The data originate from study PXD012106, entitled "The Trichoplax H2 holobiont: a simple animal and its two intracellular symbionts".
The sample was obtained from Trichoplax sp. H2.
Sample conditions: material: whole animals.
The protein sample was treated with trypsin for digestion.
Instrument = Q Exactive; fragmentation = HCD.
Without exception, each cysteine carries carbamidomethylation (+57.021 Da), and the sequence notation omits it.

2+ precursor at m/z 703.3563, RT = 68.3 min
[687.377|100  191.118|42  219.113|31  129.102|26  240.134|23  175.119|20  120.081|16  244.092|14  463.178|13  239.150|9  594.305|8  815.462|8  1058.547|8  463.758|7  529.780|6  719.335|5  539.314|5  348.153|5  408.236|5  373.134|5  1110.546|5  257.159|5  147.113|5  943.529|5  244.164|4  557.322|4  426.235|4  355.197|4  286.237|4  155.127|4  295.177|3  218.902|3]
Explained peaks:
* 120.08 = immonium F
* 175.12 = y1+
* 191.12 = a2+
* 219.11 = b2+
* 244.09 = DQ internal
* 257.16 = QK internal
* 348.15 = b3+
* 373.13 = EDQ internal
* 408.24 = y8++
* 463.18 = b4+
* 463.76 = y9-NH3++
* 529.78 = y10++
* 594.31 = y11++
* 687.38 = y7+
* 719.34 = b6+
* 815.46 = y8+
* 943.53 = y9+
* 1058.55 = y10+
Call: AFEDQKPGTSGLR [almost certain]
Mods: none
Mass error: -1.2 ppm
Measured neutral mass: 1404.698 Da
Stretches of unproven order: A1-F2, P7-L12